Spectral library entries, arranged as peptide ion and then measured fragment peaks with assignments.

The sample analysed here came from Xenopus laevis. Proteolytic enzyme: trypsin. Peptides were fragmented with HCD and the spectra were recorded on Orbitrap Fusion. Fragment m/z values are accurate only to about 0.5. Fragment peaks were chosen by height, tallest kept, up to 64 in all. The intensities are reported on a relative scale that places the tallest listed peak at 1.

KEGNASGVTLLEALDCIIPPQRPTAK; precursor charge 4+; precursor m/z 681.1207
129.1=0.152 [y(1)-18]
130.1=0.043
136.1=0.044
157.1=0.032
187.0=0.110
199.1=0.082
201.1=0.064 [y(2)-17]
215.2=0.072 [b(4)^2]
227.2=0.086
243.1=0.088
258.0=0.049 [b(2)]
286.2=0.068
300.1=0.038
314.2=0.058
332.1=0.136
342.3=0.045
383.3=0.041
399.3=0.105 [y(7)^2]
422.7=0.095 [b(9)^2]
445.2=0.089
447.8=0.558 [y(8)^2]
448.8=0.082
470.3=0.114
479.3=0.116 [b(10)^2]
504.4=0.067 [y(9)^2]
514.2=0.050
516.2=0.075
532.1=0.049
582.3=0.044
587.3=0.046 [b(6)]
612.4=0.081 [y(11)^2]
629.3=0.072
644.2=0.110 [b(7)]
645.3=0.109
669.9=0.137 [y(12)^2]
726.4=0.082 [y(13)^2]
734.1=0.073
743.4=0.119 [b(8)]
762.2=0.134 [y(14)^2]
797.4=0.080 [y(7)]
798.6=0.089
826.5=0.341 [y(15)^2]
827.5=0.162
844.3=0.162 [b(9)]
894.4=1.000 [y(8)]
895.4=0.579 [y(8) M+1]
896.4=0.225
939.3=0.060
940.4=0.045
957.4=0.180 [b(10)]
958.4=0.139 [b(10) M+1]
990.4=0.044
999.0=0.055
1007.6=0.128 [y(9)]
1008.5=0.101 [y(9) M+1]
1009.5=0.040
1049.0=0.028
1070.6=0.045 [b(11)]
1106.3=0.035
1120.6=0.027 [y(10)]
1131.6=0.060
1132.5=0.044
1223.8=0.046
1338.7=0.033 [y(12)]
Match confidence: 99%

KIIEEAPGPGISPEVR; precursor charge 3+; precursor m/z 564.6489
129.1=1.000
136.1=0.266
147.2=0.605
155.1=0.290
173.1=0.313
175.1=0.421 [y(1)]
201.1=0.307
213.1=0.239
227.1=0.237
244.1=0.374
260.2=0.265
274.2=0.426 [y(2)]
314.1=0.186
326.3=0.220
337.2=0.208 [b(3)-18]
350.1=0.169
355.0=0.176
365.2=0.172
416.3=0.181
427.6=0.268 [y(8)^2]
428.3=0.289
443.3=0.209
455.9=0.210
468.1=0.180 [b(9)^2]
500.2=0.614 [y(4)]
501.2=0.301
587.3=0.694 [y(5)]
588.3=0.356 [y(5) M+1]
627.4=0.316
646.0=0.191
661.3=0.214
667.3=0.375 [b(6)-17]
684.3=0.330 [b(6)]
685.6=0.197
700.3=0.238 [y(6)]
755.1=0.270
756.2=0.220
757.4=0.659 [y(7)]
758.4=0.206 [y(7) M+1]
785.4=0.223
813.4=0.198
838.5=0.278 [b(8)]
839.4=0.238
854.4=0.226 [y(8)]
868.5=0.292
869.6=0.208
901.5=0.110
911.4=0.247 [y(9)]
912.5=0.171 [y(9) M+1]
930.4=0.113
992.5=0.218 [b(10)]
993.5=0.119 [b(10) M+1]
1000.4=0.067
1008.5=0.054 [y(10)]
1009.5=0.066
1015.4=0.068
1022.2=0.084
1087.4=0.062 [b(11)-18]
1105.7=0.046 [b(11)]
1138.4=0.051
1149.6=0.047
1189.5=0.046
1206.5=0.098
1225.5=0.051
Match confidence: 99%